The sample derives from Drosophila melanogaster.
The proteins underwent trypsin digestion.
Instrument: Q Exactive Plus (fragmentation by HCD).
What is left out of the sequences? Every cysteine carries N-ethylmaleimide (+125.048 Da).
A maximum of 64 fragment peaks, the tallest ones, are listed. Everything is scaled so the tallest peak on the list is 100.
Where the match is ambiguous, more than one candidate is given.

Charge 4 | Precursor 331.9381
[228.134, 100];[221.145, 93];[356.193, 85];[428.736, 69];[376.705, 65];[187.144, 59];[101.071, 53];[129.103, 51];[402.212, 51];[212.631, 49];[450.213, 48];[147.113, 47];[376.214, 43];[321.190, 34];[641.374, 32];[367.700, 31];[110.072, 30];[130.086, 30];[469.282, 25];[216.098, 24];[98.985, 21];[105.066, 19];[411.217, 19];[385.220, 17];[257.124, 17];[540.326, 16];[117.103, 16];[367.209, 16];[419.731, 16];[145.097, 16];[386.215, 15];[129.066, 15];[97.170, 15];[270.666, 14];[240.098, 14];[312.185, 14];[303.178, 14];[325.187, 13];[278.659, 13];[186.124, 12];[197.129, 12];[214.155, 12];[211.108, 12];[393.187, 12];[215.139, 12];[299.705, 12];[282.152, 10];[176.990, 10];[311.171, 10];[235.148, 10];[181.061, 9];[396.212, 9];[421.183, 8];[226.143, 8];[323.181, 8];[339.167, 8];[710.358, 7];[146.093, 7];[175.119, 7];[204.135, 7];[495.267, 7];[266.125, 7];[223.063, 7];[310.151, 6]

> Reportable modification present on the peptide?
Modifications to report: none.

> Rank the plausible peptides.
  VQQISQTAHGKK (secure)

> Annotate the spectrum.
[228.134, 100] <b2>;[221.145, 93] <none>;[356.193, 85] <b3>;[428.736, 69] <y8(2+)>;[376.705, 65] <y7-NH3(2+)>;[187.144, 59] <none>;[101.071, 53] <Q immonium>;[129.103, 51] <y1-H2O>;[402.212, 51] <none>;[212.631, 49] <none>;[450.213, 48] <none>;[147.113, 47] <y1>;[376.214, 43] <y7-H2O(2+)>;[321.190, 34] <y6(2+)>;[641.374, 32] <y6>;[367.700, 31] <none>;[110.072, 30] <H immonium>;[130.086, 30] <y1-NH3>;[469.282, 25] <b4>;[216.098, 24] <int. SQ>;[98.985, 21] <none>;[105.066, 19] <none>;[411.217, 19] <none>;[385.220, 17] <y7(2+)>;[257.124, 17] <int. QQ>;[540.326, 16] <y5>;[117.103, 16] <none>;[367.209, 16] <none>;[419.731, 16] <y8-H2O(2+)>;[145.097, 16] <none>;[386.215, 15] <none>;[129.066, 15] <none>;[97.170, 15] <none>;[270.666, 14] <y5(2+)>;[240.098, 14] <none>;[312.185, 14] <y6-H2O(2+)>;[303.178, 14] <none>;[325.187, 13] <none>;[278.659, 13] <none>;[186.124, 12] <int. GK>;[197.129, 12] <none>;[214.155, 12] <none>;[211.108, 12] <b2-NH3>;[393.187, 12] <none>;[215.139, 12] <none>;[299.705, 12] <none>;[282.152, 10] <none>;[176.990, 10] <none>;[311.171, 10] <none>;[235.148, 10] <y4(2+)>;[181.061, 9] <none>;[396.212, 9] <none>;[421.183, 8] <none>;[226.143, 8] <none>;[323.181, 8] <int. HGK>;[339.167, 8] <b3-NH3>;[710.358, 7] <none>;[146.093, 7] <none>;[175.119, 7] <none>;[204.135, 7] <none>;[495.267, 7] <none>;[266.125, 7] <int. AHG>;[223.063, 7] <none>;[310.151, 6] <int. TAH>

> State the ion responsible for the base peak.
m/z 228.134: b2, the first 2 residues (VQ), charge 1+.